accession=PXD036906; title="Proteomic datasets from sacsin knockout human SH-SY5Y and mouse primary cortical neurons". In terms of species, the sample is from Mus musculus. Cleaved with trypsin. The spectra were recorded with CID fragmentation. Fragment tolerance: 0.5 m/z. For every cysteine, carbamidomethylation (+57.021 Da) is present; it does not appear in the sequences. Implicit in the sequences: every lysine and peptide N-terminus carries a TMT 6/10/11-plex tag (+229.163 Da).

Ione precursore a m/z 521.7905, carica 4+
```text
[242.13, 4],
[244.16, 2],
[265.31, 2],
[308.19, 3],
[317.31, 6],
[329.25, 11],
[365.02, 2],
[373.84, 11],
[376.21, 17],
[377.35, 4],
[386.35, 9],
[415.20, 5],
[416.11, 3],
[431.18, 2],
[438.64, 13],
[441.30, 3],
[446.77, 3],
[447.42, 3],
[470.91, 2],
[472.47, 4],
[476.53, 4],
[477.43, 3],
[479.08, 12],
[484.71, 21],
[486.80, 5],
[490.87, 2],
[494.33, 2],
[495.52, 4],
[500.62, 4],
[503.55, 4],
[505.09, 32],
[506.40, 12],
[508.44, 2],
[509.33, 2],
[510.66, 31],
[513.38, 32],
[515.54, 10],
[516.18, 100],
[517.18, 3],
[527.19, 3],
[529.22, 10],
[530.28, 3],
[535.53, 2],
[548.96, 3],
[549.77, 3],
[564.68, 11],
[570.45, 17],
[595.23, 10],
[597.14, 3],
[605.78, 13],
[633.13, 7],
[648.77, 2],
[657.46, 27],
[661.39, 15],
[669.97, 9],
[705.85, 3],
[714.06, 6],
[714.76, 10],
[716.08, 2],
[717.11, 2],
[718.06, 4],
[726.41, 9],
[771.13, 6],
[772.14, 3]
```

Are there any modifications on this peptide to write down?
No, nothing to report.

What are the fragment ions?
376.21 [y1+ +K], 505.09 [y2+ +E], 373.84 [y4++ +LQ], 714.76 [y10++], 529.22 [b3+ +DAI], 386.35 [b5++ +QN], 605.78 [b9++], 669.97 [b10++ +Q], 726.41 [b11++ +L], 657.46 [y9++ or b4+], 377.35 [y1+ M+1], 530.28 [b3+ M+1]

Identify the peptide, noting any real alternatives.
DAIQNPNDIQLQEK
Probability correct: 0.99
Alternative assignments: none

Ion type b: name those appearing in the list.
b3, b5, b9, b10 and b11.